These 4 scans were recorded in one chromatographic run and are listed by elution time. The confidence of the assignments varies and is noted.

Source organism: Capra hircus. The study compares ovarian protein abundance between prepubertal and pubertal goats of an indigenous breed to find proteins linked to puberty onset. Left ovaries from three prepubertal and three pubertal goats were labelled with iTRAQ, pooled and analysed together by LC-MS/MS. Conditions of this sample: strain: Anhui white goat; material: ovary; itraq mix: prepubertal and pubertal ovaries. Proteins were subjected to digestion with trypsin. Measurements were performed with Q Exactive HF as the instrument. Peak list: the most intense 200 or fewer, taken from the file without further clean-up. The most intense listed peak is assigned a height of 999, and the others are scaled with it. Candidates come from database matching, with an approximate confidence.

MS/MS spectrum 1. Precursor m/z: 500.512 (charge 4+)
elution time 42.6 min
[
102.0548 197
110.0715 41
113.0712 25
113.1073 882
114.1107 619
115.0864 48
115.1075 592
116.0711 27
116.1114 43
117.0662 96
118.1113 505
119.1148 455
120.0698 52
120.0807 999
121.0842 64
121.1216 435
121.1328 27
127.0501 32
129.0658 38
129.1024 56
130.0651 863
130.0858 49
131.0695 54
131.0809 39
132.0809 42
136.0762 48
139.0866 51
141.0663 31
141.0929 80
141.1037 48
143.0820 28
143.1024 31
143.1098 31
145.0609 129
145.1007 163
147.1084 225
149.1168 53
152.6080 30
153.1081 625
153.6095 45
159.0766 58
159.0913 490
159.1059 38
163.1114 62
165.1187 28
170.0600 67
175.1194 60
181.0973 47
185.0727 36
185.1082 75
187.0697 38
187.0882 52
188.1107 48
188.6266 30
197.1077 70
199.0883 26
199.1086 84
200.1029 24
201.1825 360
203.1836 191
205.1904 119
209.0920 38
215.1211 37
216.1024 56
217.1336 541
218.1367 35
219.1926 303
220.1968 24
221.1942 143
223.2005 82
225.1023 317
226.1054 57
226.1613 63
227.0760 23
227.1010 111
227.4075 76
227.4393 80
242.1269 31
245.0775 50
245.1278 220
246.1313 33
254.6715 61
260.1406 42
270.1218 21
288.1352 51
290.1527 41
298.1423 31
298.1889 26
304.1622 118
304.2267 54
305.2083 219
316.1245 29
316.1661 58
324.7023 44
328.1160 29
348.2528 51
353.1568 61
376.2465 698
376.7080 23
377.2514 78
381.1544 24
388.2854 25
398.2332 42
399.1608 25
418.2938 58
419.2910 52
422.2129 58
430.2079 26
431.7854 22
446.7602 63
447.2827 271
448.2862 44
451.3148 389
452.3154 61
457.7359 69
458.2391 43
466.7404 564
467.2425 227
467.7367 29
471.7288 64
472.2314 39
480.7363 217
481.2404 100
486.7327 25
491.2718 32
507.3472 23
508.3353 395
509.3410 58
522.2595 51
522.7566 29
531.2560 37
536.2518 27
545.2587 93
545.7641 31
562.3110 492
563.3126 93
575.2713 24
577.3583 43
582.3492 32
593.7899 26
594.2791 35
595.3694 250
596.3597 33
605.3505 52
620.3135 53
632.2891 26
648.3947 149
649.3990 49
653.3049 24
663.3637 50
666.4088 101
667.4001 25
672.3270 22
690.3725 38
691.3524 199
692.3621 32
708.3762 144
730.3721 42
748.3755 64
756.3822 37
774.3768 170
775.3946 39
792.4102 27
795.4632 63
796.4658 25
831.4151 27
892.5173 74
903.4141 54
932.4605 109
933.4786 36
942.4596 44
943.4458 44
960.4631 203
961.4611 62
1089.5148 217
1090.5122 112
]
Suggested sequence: unknown

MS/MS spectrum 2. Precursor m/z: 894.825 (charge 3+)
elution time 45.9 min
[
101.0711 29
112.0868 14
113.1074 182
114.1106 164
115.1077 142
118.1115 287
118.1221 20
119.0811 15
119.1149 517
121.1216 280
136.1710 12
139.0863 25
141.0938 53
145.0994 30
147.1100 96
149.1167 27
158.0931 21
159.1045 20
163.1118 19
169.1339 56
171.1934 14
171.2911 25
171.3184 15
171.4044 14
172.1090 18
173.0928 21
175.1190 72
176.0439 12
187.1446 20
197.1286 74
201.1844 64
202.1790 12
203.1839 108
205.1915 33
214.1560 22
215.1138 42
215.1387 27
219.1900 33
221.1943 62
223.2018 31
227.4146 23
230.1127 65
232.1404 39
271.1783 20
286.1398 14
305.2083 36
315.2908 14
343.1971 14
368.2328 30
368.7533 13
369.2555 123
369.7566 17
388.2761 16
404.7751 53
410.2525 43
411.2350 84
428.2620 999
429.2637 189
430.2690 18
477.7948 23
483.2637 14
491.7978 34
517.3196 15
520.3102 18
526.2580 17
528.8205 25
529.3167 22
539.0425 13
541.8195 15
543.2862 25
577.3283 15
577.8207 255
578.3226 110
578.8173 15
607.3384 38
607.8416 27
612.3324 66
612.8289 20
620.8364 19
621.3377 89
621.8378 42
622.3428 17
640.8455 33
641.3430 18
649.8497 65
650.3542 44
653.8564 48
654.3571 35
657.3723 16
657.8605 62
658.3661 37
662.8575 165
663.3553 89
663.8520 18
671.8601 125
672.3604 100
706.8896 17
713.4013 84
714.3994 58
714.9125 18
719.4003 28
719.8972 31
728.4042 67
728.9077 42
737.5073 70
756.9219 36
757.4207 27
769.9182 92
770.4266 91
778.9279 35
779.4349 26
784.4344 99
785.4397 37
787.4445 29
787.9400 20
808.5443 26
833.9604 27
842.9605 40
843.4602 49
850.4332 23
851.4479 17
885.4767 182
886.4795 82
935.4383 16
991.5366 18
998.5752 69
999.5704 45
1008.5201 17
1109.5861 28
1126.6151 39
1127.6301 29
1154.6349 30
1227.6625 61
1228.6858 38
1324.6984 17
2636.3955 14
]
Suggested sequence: [iTRAQ8plex]-K[iTRAQ8plex]AC[Propionamide]GDSTLTQITAGLDPVGR
Est. probability: 90%
Modifications: an iTRAQ 8-plex tag on the N-terminus, an iTRAQ 8-plex tag on K1 and propionamide on C3
Taxon: Capra hircus
Residues the ladder does not order: G14-L15, P17-V18
Peak assignments: y1 (175.1190); y2 (232.1404); y4 (428.2620); y5 (543.2862); y7 (713.4013); y8 (784.4344); y9 (885.4767); y10 (998.5752); y11 (1126.6151); y12 (1227.6625); b1 (737.5073); b1++ (369.2555); b2 (808.5443); b2++ (404.7751); b3++ (491.7978); b4++ (520.3102); b5 (1154.6349); b5++ (577.8207); b6++ (621.3377); b7++ (671.8601); b8++ (728.4042); b9++ (778.9279); b10++ (842.9605); y1-NH3 (158.0931); y2-NH3 (215.1138); y4-NH3 (411.2350); y5-NH3 (526.2580); y11-NH3 (1109.5861); b6-H2O++ (612.3324); b7-H2O (1324.6984); b7-H2O++ (662.8575); b8-H2O++ (719.4003); b8-NH3++ (719.8972); b9-H2O++ (769.9182); b10-H2O++ (833.9604); internal PV-CO (169.1339); internal TA (173.0928); internal TL-CO (187.1446); internal PV (197.1286); internal TL (215.1387); internal TQ (230.1127); internal GLD (286.1398); internal LTQ (343.1971); immonium Q (101.0711); immonium R-NH3 (112.0868); cleaved tag (305.2083); reporter (113.1074); reporter (114.1106); reporter (115.1077); reporter (118.1115); reporter (118.1221); reporter (119.1149); reporter (121.1216); b1++ M+1 (369.7566); y4 M+1 (429.2637); y4 M+2 (430.2690); b5++ M+1 (578.3226); b6-H2O++ M+1 (612.8289); b6++ M+1 (621.8378); b6++ M+2 (622.3428); b7-H2O++ M+1 (663.3553); b7-H2O++ M+2 (663.8520); b7++ M+1 (672.3604); y7 M+1 (714.3994); b8++ M+1 (728.9077); b9-H2O++ M+1 (770.4266); b9++ M+1 (779.4349); y8 M+1 (785.4397); b10++ M+1 (843.4602); y9 M+1 (886.4795); y10 M+1 (999.5704)

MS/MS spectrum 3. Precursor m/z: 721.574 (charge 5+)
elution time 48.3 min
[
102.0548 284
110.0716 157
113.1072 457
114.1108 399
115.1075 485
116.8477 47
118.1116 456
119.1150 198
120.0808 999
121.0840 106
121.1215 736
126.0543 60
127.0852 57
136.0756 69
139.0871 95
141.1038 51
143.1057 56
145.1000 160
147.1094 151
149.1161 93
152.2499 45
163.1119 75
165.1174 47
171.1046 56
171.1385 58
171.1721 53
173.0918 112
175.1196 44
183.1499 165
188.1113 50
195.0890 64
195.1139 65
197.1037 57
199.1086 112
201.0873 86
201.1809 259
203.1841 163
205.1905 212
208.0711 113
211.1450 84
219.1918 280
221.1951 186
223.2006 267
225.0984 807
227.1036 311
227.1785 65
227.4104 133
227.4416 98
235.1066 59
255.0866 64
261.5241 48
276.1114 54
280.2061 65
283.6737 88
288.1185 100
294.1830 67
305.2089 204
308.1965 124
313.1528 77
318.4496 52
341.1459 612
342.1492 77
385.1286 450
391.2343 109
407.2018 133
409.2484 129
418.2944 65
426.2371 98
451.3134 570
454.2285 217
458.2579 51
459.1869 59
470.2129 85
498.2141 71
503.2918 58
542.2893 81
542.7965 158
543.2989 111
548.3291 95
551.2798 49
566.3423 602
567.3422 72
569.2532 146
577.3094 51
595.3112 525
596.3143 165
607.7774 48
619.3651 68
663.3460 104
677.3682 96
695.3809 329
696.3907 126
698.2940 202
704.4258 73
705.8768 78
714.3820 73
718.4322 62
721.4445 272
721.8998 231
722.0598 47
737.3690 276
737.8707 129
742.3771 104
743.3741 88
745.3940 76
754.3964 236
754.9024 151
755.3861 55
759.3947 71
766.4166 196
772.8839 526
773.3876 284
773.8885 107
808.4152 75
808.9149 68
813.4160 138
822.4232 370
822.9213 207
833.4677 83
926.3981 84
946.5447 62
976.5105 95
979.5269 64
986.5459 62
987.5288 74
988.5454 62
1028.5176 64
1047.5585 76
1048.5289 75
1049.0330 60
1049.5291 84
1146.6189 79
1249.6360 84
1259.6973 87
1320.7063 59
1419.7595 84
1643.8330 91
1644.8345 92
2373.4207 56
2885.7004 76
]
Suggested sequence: SHC[Carbamidomethyl]IAEIDK[iTRAQ8plex]DAVPENLPPLTADFAEDK[iTRAQ8plex]
Est. probability: 99%
Modifications: carbamidomethylation on C3, an iTRAQ 8-plex tag on K9 and an iTRAQ 8-plex tag on K27
Residues the ladder does not order: S1-H2, I7-D8, K9-D10, P13-L16, P18-A21, D22-F23
Peak assignments: y1 (451.3134); y2 (566.3423); y2++ (283.6737); y3 (695.3809); y4 (766.4166); y6 (1028.5176); y10++ (705.8768); y11++ (754.3964); b2 (225.0984); b3 (385.1286); b4 (498.2141); b5 (569.2532); b6 (698.2940); b8 (926.3981); b10++ (737.3690); b11++ (772.8839); b12 (1643.8330); b12++ (822.4232); y2-H2O (548.3291); y3-H2O (677.3682); y11-H2O++ (745.3940); b12-H2O++ (813.4160); a2 (197.1037); internal TAD (288.1185); internal LPP (308.1965); internal PEN (341.1459); internal PENL (454.2285); internal PENLP (551.2798); internal PPLTAD (595.3112); immonium E (102.0548); immonium H (110.0716); reporter (113.1072); reporter (114.1108); reporter (115.1075); reporter (118.1116); reporter (119.1150); reporter (121.1215); internal PEN M+1 (342.1492); y2 M+1 (567.3422); internal PPLTAD M+1 (596.3143); y3 M+1 (696.3907); b10++ M+1 (737.8707); y11++ M+1 (754.9024); b11++ M+1 (773.3876); b11++ M+2 (773.8885); b12++ M+1 (822.9213); b12 M+1 (1644.8345)

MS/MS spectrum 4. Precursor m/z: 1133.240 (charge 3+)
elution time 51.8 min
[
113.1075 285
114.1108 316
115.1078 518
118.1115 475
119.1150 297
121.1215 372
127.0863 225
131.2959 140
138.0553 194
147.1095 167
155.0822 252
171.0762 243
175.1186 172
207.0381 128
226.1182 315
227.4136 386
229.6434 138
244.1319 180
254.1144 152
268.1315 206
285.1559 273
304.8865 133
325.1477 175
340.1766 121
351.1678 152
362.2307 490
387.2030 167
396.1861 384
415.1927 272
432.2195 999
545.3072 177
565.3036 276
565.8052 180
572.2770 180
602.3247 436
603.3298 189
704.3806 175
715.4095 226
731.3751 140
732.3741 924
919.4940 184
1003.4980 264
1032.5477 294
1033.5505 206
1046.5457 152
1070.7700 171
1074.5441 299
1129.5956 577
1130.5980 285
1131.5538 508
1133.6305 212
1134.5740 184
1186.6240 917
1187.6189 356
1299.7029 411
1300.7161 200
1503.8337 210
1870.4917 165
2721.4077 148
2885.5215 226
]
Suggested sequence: [iTRAQ8plex]-GPSGEP[Oxidation]GTAGPP[Oxidation]GTP[Oxidation]GPQGFLGPP[Oxidation]GFLGLP[Oxidation]GSR
Est. probability: 30%
Peak assignments: y1 (175.1186); y4 (432.2195); y5 (545.3072); y6 (602.3247); y7 (715.4095); y9 (919.4940); y10 (1032.5477); y11 (1129.5956); y11++ (565.3036); y12 (1186.6240); y13 (1299.7029); b1 (362.2307); b5 (732.3741); b8 (1003.4980); b9 (1074.5441); b10 (1131.5538); y4-NH3 (415.1927); a9 (1046.5457); internal GP-CO (127.0863); internal GP (155.0822); internal P[Oxidation]G (171.0762); internal PQ (226.1182); internal GPP[Oxidation]G (325.1477); internal P[Oxidation]GPQ (396.1861); reporter (113.1075); reporter (114.1108); reporter (115.1078); reporter (118.1115); reporter (119.1150); reporter (121.1215); y11++ M+1 (565.8052); y6 M+1 (603.3298); y10 M+1 (1033.5505); y11 M+1 (1130.5980); y12 M+1 (1187.6189); y13 M+1 (1300.7161)